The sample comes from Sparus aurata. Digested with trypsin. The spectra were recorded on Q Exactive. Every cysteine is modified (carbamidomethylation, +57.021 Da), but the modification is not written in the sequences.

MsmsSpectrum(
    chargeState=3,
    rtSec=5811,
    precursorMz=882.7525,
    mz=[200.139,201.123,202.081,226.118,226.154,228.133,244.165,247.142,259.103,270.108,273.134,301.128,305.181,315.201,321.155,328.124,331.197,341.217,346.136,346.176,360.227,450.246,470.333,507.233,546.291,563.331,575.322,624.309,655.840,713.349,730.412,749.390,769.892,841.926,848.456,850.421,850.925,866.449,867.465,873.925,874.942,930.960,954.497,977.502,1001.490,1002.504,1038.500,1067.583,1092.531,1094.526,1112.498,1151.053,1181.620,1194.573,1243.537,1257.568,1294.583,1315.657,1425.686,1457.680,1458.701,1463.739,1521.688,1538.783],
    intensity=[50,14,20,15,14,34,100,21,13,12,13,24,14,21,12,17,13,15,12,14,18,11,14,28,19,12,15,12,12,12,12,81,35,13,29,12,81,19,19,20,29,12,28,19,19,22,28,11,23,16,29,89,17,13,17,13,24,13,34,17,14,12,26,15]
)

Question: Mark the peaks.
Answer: 1151.053 is y20++; 749.390 is y6; 848.456 is y7; 1038.500 is y18++; 1294.583 is y11; 1092.531 is y9; 202.081 is b3; 977.502 is y8; 328.124 is b5-H2O; 1194.573 is y21++; 259.103 is b4; 346.136 is b5; 563.331 is y4; 930.960 is y16++; 450.246 is y3

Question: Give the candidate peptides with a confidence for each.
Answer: SGGGSPQSQRPAELSDDEVGELFQR, 0.99

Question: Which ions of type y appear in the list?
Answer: y3, y4, y6, y7, y8, y9, y11, y16, y18, y20 and y21.